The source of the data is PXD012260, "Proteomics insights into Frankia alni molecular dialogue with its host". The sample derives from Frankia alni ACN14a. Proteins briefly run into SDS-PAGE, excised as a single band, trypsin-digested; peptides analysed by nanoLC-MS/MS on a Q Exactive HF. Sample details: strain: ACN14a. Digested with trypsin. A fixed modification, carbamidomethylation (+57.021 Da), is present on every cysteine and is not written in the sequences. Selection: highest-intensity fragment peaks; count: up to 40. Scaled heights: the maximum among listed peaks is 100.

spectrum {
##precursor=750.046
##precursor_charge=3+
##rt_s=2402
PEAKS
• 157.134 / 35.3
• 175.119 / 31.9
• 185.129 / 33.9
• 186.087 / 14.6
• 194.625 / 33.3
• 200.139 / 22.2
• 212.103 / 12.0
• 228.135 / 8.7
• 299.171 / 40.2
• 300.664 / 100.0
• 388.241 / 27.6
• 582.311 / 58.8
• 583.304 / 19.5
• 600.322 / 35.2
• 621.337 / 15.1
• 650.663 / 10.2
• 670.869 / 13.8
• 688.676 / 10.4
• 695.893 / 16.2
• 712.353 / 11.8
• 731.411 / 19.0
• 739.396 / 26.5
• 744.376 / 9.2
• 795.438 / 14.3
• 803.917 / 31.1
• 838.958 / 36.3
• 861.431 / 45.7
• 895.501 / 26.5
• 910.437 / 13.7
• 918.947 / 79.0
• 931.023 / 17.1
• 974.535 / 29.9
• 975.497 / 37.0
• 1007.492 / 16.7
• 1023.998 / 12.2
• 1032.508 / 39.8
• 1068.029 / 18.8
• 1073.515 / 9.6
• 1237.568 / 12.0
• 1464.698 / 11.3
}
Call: LANLDDEHVLALQTDPDGRR
Confidence: firm
Molecular formula: C94H154N30O34 | Explained intensity: 77% | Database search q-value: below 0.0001 | Organism: Frankia alni | Order not fixed by the main ion series: L10-D15, P16-D17, G18-R19
Peak identities: 157.134 a2, 175.119 y1, 185.129 b2, 186.087 AN internal, 194.625 y3++, 200.139 NL-CO internal, 228.135 NL internal, 299.171 b3, 300.664 y5++, 388.241 y3, 582.311 y5-H2O, 600.322 y5, 621.337 y11++, 650.663 y17+++, 670.869 y12++, 688.676 y18+++, 712.353 y19+++, 739.396 y13++, 744.376 prec-NH3+++, 803.917 y14++, 861.431 y15++, 910.437 y16-NH3++, 918.947 y16++, 975.497 y17++, 1023.998 y18-NH3++, 1032.508 y18++, 1068.029 y19++